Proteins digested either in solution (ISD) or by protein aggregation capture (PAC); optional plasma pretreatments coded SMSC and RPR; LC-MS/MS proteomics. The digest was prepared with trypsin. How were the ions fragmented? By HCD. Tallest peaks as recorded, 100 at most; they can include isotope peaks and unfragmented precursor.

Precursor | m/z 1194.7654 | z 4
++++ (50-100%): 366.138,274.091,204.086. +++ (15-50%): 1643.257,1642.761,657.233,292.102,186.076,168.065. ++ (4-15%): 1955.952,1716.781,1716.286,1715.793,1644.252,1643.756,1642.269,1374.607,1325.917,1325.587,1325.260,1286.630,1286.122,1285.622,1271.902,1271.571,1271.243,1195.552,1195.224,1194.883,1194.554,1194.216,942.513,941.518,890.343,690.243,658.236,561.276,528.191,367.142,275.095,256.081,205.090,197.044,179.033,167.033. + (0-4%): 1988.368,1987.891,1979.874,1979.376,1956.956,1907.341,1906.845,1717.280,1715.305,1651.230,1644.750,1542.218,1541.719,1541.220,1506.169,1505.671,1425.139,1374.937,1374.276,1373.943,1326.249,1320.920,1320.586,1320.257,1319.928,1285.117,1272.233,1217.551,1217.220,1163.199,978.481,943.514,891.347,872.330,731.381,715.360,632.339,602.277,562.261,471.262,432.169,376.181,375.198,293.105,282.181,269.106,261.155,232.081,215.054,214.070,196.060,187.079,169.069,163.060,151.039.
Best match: MHYDQSQPPYYN(HexNAc3Hex4Fuc1NeuAc1)VTAMNVPIAVWNGGK selected as M+1 [very likely]
Modified residues: an N-glycan of composition HexNAc3Hex4Fuc1NeuAc1 on N12; Formula: C204H308N40O87S2; Share of listed intensity explained: 65%; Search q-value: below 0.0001; Precursor neutral mass: 4775.032 Da (M+1 peak); Order not shown by the fragments: M1-H2, D4-Q7, P8-V18, P19-I20, A21-V22, G25-K27
Ion assignments: 168.065 [HexNAc-2H2O oxonium]; 169.069 [HexNAc-2H2O oxonium isotope]; 186.076 [HexNAc-H2O oxonium]; 187.079 [HexNAc-H2O oxonium isotope]; 204.086 [HexNAc oxonium]; 205.090 [HexNAc oxonium isotope]; 261.155 [y3]; 269.106 [b2]; 274.091 [NeuAc-H2O oxonium]; 275.095 [NeuAc-H2O oxonium isotope]; 282.181 [int. PIA]; 292.102 [NeuAc oxonium]; 293.105 [NeuAc oxonium isotope]; 366.138 [HexHexNAc oxonium]; 367.142 [HexHexNAc oxonium isotope]; 375.198 [y4]; 432.169 [b3]; 471.262 [y9^2]; 528.191 [Hex2HexNAc oxonium]; 561.276 [y5]; 657.233 [HexHexNAcNeuAc oxonium]; 658.236 [HexHexNAcNeuAc oxonium isotope]; 731.381 [y7]; 872.330 [b7-18]; 890.343 [b7]; 891.347 [b7 isotope]; 941.518 [y9]; 942.513 [y9 isotope]; 943.514 [y9 2nd isotope]; 1642.269 [Y1^2]; 1642.761 [Y1^2 isotope]; 1643.257 [Y1^2 2nd isotope]; 1643.756 [Y1^2 3rd isotope]